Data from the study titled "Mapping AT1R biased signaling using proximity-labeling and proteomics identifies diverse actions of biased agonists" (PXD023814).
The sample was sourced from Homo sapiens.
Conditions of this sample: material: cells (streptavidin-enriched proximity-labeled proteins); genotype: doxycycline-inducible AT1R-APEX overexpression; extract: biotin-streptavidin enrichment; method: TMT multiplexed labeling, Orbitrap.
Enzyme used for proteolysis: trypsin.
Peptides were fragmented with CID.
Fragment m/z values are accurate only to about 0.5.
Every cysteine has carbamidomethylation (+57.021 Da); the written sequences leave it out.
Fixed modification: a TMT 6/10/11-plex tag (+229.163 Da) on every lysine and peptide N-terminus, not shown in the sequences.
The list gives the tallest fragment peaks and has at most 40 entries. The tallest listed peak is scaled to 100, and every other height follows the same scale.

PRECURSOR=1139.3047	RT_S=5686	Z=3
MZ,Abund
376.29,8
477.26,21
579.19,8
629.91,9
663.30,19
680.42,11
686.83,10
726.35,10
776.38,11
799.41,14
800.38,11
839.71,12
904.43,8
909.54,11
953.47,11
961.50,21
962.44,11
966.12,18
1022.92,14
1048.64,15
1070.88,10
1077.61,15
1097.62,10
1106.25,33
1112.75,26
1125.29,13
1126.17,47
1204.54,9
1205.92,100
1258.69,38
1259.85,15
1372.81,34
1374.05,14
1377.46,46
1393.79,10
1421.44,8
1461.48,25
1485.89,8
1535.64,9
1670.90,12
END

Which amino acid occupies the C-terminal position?
Lysine, K.

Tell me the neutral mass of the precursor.
Neutral mass = 3 × (m/z − 1.00728) = 3414.892 Da.

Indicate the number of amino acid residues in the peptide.
It contains 29 residues.

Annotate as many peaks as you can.
1377.46,b25^2+
1258.69,y10
1372.81,y11
1106.25,y19^2+
1461.48,b27-18^2+
477.26,y2
961.50,y7
663.30,y4
966.12,b17^2+
1077.61,b9
1259.85,y10 isotope
1048.64,y8
1022.92,b18^2+
1670.90,b15
776.38,y5
680.42,b4
909.54,b16^2+
686.83,y11^2+
1097.62,y19-17^2+ or y19-18^2+
629.91,y10^2+
1485.89,y12
904.43,y6
579.19,b3
376.29,y1

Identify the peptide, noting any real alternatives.
YSVTGPGADQPPTGIFIINPISGQLSVTK
Reliability: 99%

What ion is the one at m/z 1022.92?
m/z: 1022.92 | Ion: b18^2+ | Description: the first 18 residues (YSVTGPGADQPPTGIFII), charge 2+

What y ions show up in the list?
y1, y2, y4, y5, y6, y7, y8, y10, y11, y12 and y19.

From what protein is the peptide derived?
Cadherin-2 (CDH2, P19022), residues 195 to 223.

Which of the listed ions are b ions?
b3, b4, b9, b15, b16, b17, b18 and b25.